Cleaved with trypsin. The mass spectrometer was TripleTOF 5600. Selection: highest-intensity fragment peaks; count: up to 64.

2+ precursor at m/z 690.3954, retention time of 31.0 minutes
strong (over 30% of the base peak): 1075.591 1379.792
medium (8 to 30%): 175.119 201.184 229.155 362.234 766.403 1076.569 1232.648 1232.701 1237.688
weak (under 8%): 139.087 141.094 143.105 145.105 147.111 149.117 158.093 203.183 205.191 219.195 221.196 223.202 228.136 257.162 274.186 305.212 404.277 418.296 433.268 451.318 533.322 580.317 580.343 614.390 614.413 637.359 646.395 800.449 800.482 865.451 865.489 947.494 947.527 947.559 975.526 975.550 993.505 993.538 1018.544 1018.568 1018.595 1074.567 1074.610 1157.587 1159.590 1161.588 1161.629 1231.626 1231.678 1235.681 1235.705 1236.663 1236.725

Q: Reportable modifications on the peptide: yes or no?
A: The answer is yes: an iTRAQ 8-plex tag on the N-terminus.

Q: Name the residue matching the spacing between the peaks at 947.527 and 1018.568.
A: The difference is 71.041, which corresponds to alanine (A), residue mass 71.037.

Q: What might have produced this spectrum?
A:
1. (+304.21)-GAFGEVQLVR 99%

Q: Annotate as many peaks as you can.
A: 158.093 y(1)-NH3 | 175.119 y(1) | 257.162 y(2)-NH3 | 274.186 y(2) | 305.212 cleaved tag | 362.234 b(1) | 433.268 b(2) | 580.343 b(3) | 614.390 y(5) | 637.359 b(4) | 766.403 b(5) | 800.449 y(7) | 947.527 y(8) | 975.526 b(7)-H2O | 993.538 b(7) | 1018.568 y(9) | 1379.792 p

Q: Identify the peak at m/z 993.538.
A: You are looking at b(7) at m/z 993.538, which corresponds to the first 7 residues (GAFGEVQ), charge 1+.

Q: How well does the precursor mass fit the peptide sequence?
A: Taking 690.4011 as the calculated m/z, the error equals -8.2 ppm.

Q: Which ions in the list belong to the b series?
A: b1, b2, b3, b4, b5 and b7.

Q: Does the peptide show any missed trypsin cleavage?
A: No missed cleavages.